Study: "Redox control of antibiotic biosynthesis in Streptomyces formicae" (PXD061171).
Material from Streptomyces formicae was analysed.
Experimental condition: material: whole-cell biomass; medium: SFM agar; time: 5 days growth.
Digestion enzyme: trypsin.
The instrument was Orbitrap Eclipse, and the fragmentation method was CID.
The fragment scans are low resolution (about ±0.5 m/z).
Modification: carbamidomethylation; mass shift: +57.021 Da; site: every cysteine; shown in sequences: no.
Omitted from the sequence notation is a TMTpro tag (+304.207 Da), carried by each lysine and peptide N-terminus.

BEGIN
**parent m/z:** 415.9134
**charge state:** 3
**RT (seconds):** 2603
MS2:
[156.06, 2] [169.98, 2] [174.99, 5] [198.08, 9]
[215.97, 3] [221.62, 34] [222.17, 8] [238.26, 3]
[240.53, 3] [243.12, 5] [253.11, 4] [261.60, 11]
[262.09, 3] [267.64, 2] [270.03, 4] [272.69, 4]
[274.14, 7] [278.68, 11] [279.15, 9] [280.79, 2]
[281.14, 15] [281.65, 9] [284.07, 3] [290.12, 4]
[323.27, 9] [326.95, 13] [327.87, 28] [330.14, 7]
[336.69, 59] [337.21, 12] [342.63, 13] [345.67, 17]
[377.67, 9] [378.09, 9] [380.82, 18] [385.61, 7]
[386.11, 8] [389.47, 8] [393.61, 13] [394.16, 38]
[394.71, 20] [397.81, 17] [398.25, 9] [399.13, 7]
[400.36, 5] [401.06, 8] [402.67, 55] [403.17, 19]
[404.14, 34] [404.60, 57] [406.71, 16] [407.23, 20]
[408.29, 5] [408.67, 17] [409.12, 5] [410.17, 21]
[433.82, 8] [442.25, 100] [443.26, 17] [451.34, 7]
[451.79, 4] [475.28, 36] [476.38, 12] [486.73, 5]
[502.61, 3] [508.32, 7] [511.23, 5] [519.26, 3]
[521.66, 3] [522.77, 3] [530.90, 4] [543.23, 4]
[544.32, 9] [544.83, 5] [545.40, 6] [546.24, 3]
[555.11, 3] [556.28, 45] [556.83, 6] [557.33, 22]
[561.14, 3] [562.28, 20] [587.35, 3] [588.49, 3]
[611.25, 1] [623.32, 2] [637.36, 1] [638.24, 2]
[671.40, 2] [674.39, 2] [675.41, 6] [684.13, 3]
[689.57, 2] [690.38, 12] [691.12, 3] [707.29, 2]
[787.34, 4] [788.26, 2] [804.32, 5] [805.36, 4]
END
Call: GISQNPAVR
Chance of being right: 0.99
Also possible: -
Modifications: only the fixed ones | Mass error: +1.8 ppm | Source protein: Uncharacterized protein (KY5_2520, A0A291Q7L0) | Observed mass: 1244.718 Da | Stretches of unproven order: G1-I2, P6-A7
Ions assigned: 174.99 y1; 221.62 y4++; 274.14 y2; 278.68 y5++; 336.69 b4-H2O++; 342.63 y6++; 345.67 b4++; 386.11 y7++; 402.67 b5++; 410.17 prec-H2O+++; 442.25 y4; 443.26 y4 iso1; 475.28 b2; 476.38 b2 iso1; 544.32 b3-H2O; 556.28 y5; 562.28 b3; 690.38 b4